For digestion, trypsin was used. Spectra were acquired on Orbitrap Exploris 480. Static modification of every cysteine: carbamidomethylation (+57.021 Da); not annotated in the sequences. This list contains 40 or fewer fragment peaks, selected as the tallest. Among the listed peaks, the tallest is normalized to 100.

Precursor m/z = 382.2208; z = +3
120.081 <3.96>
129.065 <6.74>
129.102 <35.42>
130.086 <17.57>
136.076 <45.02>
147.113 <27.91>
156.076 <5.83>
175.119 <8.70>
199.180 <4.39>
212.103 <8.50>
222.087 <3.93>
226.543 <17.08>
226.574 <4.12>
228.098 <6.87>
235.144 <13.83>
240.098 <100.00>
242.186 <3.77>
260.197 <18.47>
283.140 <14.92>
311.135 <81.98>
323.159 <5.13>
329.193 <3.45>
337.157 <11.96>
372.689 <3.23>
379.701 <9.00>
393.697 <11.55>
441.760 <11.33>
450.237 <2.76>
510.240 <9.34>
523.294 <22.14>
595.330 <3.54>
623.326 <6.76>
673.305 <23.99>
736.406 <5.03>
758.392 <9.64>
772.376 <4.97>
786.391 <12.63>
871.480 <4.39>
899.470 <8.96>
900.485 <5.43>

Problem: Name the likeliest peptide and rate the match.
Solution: {"VYSREHILK": "99%"}

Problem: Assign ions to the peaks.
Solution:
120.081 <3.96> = ?
129.065 <6.74> = ?
129.102 <35.42> = y1-H2O+
130.086 <17.57> = y1-NH3+
136.076 <45.02> = imm(Y)
147.113 <27.91> = y1+
156.076 <5.83> = ?
175.119 <8.70> = ?
199.180 <4.39> = ?
212.103 <8.50> = ?
222.087 <3.93> = ?
226.543 <17.08> = ?
226.574 <4.12> = ?
228.098 <6.87> = ?
235.144 <13.83> = a2+
240.098 <100.00> = ?
242.186 <3.77> = y2-H2O+
260.197 <18.47> = y2+
283.140 <14.92> = ?
311.135 <81.98> = ?
323.159 <5.13> = ?
329.193 <3.45> = ?
337.157 <11.96> = ?
372.689 <3.23> = ?
379.701 <9.00> = ?
393.697 <11.55> = ?
441.760 <11.33> = y7++
450.237 <2.76> = ?
510.240 <9.34> = int SREH
523.294 <22.14> = y8++
595.330 <3.54> = ?
623.326 <6.76> = ?
673.305 <23.99> = ?
736.406 <5.03> = ?
758.392 <9.64> = ?
772.376 <4.97> = b6+
786.391 <12.63> = ?
871.480 <4.39> = ?
899.470 <8.96> = ?
900.485 <5.43> = ?

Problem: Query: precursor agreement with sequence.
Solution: Using the theoretical m/z of 382.2206, one obtains an error of +0.5 ppm.

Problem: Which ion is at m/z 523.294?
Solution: The ion y8++ gives the peak at m/z 523.294; it corresponds to the last 8 residues (YSREHILK), charge 2+.

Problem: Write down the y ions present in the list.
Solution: y1, y2, y7 and y8.

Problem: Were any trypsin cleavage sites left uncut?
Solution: Cleavage was missed after R4, for a total of 1.